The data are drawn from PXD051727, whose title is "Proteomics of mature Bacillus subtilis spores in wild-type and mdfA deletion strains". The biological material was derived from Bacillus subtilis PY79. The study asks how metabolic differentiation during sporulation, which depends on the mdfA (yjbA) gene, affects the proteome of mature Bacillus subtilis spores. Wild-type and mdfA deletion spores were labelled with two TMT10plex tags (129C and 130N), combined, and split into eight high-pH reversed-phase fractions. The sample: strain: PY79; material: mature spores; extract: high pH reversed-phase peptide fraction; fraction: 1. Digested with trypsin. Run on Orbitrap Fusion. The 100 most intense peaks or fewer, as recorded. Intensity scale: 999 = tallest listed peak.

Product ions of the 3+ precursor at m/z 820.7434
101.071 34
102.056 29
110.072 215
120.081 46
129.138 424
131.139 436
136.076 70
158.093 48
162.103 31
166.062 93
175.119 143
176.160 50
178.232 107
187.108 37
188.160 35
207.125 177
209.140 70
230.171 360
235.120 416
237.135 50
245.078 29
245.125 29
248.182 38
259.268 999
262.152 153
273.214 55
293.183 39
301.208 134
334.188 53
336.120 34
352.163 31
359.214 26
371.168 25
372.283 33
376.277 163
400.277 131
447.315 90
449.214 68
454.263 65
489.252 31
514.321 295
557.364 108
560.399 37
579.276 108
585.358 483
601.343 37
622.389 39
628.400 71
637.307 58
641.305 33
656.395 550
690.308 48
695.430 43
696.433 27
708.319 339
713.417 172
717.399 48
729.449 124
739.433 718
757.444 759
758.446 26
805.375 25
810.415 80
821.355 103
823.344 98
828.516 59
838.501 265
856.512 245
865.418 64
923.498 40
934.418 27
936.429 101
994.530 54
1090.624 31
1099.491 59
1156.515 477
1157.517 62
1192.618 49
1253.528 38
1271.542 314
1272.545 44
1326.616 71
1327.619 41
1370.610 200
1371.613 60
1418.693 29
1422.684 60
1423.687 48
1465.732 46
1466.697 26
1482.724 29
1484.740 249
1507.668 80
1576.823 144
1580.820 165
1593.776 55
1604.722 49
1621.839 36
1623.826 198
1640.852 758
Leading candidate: (+229.16)-AVNAATVPHVDGYIDESTESR
Chance of being right: 99%
Mods: a TMT 6/10/11-plex tag on the N-terminus
Mass error: -1.9 ppm
Share of listed intensity explained: 65%
Backbone bonds with an ion: 18 of 20
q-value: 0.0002
Protein's organism: Bacillus subtilis
Precursor neutral mass: 2459.208 Da
Fragment assignments: Imm-E at 102.06; Imm-H at 110.07; tag reporter at 129.14; tag reporter at 131.14; Imm-Y at 136.08; y1-NH3 at 158.09; y1 at 175.12; internal PH-CO at 207.13; internal HV-CO at 209.14; tag ion at 230.17; internal PH at 235.12; internal HV at 237.14; internal DE at 245.08; y2-NH3 at 245.13; y2 at 262.15; a1 at 273.21; b1 at 301.21; internal VPH at 334.19; internal DGY at 336.12; internal HVD at 352.16; a2 at 372.28; b2 at 400.28; internal PHVD at 449.21; b3 at 514.32; a4 at 557.36; y5 at 579.28; b4 at 585.36; a5 at 628.40; b5 at 656.40; y6-H2O at 690.31; y6 at 708.32; a6 at 729.45; b6-H2O at 739.43; b6 at 757.44; b6 M+1 at 758.45; y7 at 823.34; a7 at 828.52; b7-H2O at 838.50; b7 at 856.51; y8 at 936.43; b9 at 1090.62; y9 at 1099.49; y10 at 1156.52; y10 M+1 at 1157.52; y11-H2O at 1253.53; y11 at 1271.54; y11 M+1 at 1272.55; y12 at 1370.61; y12 M+1 at 1371.61; y13 at 1507.67; y14 at 1604.72